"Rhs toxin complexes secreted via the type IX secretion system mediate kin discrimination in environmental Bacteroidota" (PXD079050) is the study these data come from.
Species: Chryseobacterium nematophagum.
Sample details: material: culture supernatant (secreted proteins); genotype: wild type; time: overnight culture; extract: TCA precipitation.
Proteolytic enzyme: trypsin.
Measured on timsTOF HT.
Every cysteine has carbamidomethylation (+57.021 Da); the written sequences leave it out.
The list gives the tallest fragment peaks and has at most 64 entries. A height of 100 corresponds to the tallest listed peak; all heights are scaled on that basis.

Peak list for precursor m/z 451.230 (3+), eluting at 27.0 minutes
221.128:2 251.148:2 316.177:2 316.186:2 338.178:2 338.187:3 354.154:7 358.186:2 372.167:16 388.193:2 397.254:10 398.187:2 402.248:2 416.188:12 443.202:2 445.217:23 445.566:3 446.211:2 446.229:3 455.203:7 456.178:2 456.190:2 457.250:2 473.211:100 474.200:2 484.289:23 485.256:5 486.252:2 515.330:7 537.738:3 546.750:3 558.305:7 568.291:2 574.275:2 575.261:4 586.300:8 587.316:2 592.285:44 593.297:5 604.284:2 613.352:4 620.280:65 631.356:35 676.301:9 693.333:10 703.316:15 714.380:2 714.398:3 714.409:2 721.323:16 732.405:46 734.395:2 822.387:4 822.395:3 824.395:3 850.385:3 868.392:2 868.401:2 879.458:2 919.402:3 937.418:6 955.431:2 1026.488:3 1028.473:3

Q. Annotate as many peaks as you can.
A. 397.25 -> y3 +HIK, 484.29 -> y4 +S, 631.36 -> y5 +F, 316.19 -> y5^2+, 732.41 -> y6 +T, 879.46 -> y7 +F, 416.19 -> b4, 473.21 -> b5 +G, 620.28 -> b6 +F, 721.32 -> b7 +T, 868.39 -> b8 +F, 955.43 -> b9 +S, 546.75 -> b10^2+ +H, 613.35 -> y5-H2O, 714.40 -> y6-H2O, 358.19 -> y6-NH3^2+, 455.20 -> b5-H2O, 456.18 -> b5-NH3, 703.32 -> b7-H2O, 850.39 -> b8-H2O, 937.42 -> b9-H2O, 537.74 -> b10-H2O^2+, 388.19 -> a4, 445.22 -> a5, 592.29 -> a6, 693.33 -> a7, 251.15 -> HI internal, 354.15 -> FSH-H2O internal, 372.17 -> FSH internal

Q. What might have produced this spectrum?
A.
#1 RDSGGFTFSHIK | almost certain

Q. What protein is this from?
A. Lipoprotein (D1632_13195, A0A3M7L8L6), residues 73 to 84; it is shared, with other genes numbering 1.